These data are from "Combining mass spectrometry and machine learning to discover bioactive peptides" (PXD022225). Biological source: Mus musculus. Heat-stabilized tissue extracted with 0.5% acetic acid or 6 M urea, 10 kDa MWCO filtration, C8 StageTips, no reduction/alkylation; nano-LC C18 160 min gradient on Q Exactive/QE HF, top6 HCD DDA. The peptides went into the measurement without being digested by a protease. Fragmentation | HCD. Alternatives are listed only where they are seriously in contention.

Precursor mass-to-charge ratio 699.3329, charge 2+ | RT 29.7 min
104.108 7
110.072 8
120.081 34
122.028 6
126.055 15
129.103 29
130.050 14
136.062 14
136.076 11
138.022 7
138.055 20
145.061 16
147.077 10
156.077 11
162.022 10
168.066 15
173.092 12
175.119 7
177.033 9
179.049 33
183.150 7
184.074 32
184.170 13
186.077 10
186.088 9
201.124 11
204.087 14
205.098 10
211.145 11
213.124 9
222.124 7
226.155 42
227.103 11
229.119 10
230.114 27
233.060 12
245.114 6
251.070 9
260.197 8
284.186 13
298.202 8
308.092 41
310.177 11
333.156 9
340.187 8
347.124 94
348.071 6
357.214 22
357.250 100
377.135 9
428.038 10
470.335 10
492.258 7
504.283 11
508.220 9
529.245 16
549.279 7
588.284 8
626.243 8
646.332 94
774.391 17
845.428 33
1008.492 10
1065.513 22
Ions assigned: 120.081 = F immonium | 136.076 = Y immonium | 175.119 = y1 | 205.098 = b2 | 333.156 = b3 | 492.258 = y4 | 549.279 = y5 | 646.332 = y6 | 774.391 = y7 | 845.428 = y8 | 1008.492 = y9 | 1065.513 = y10
Peptide call: FGQGYAQPGPGYR 99%
Modified residues: none
Monoisotopic mass: 1396.6524 Da
Precursor error: -0.8 ppm
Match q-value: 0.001
Protein: TFG protein (Tfg, Q9Z1A1)
Position in protein: 385-397
Organism: Mus musculus